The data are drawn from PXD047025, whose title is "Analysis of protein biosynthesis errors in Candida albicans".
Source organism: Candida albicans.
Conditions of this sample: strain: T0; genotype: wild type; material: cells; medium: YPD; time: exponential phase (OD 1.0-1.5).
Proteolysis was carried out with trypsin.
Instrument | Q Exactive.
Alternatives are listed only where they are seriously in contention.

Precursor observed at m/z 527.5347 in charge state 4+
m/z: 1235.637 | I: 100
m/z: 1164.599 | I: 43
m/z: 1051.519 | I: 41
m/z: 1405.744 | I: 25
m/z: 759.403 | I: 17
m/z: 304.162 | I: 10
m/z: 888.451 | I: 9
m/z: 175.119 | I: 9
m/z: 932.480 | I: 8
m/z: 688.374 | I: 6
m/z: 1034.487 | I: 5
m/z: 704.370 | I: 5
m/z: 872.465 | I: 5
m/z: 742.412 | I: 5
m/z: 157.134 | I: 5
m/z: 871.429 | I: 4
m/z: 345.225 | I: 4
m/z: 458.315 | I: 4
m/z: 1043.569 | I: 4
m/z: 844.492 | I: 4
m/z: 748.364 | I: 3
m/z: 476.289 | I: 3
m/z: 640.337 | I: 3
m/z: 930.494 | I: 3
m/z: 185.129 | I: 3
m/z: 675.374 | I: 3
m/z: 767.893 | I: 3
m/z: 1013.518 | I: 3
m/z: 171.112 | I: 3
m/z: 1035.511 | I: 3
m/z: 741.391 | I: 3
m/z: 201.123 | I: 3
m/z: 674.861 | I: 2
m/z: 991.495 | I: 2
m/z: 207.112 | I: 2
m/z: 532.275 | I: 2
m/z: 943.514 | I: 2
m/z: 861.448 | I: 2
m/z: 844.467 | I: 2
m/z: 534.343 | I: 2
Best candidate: FKLSPEGIAIYAERVEER
Estimated confidence: 99%
Mods: none
Chemical formula: C95H151N25O29
Intensity explained: 82%
From protein: Small ribosomal subunit protein uS3 (RPS3, A0A1D8PSV5)
Residues: 78-95
Residues whose order the peaks leave open: F1-S4, A12-E13, V15-E16
Peak labels: [(157.134, "internal IA-CO"), (171.112, "internal GI"), (175.119, "y(1)"), (185.129, "internal IA"), (201.123, "internal LS"), (304.162, "y(2)"), (476.289, "b(4)"), (532.275, "y(4)"), (674.861, "y(11)^2+"), (688.374, "y(5)"), (741.391, "b(7)-H2O"), (759.403, "b(7)"), (767.893, "y(13)^2+"), (871.429, "y(7)-NH3"), (888.451, "y(7)"), (943.514, "b(9)"), (1034.487, "y(8)-NH3"), (1051.519, "y(8)"), (1164.599, "y(9)"), (1235.637, "y(10)"), (1405.744, "y(12)")]